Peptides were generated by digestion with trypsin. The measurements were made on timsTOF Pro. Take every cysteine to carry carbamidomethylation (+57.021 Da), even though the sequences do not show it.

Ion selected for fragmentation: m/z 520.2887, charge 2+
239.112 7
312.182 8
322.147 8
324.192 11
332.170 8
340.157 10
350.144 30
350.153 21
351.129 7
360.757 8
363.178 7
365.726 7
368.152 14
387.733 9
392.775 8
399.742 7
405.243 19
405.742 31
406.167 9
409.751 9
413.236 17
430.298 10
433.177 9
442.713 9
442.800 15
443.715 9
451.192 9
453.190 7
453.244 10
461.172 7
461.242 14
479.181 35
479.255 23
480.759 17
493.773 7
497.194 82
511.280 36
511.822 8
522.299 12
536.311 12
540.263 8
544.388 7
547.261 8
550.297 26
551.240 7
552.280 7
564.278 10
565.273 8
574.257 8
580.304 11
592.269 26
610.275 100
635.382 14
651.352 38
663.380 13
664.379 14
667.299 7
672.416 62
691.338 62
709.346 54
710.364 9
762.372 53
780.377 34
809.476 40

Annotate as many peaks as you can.
430.298 y4
672.416 y6
809.476 y7
405.243 y7^2+
368.152 b3
497.194 b4
610.275 b5
709.346 b6
780.377 b7
350.144 b3-H2O
479.181 b4-H2O
592.269 b5-H2O
691.338 b6-H2O
762.372 b7-H2O
340.157 a3
511.280 precursor-H2O^2+
239.112 int. TH
413.236 int. EIVA
479.255 int. HEIV

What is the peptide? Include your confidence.
ETHEIVALK, 98%

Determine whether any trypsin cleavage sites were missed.
No missed cleavages.

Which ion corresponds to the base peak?
Identity of m/z 610.275: b5 - the first 5 residues (ETHEI), charge 1+.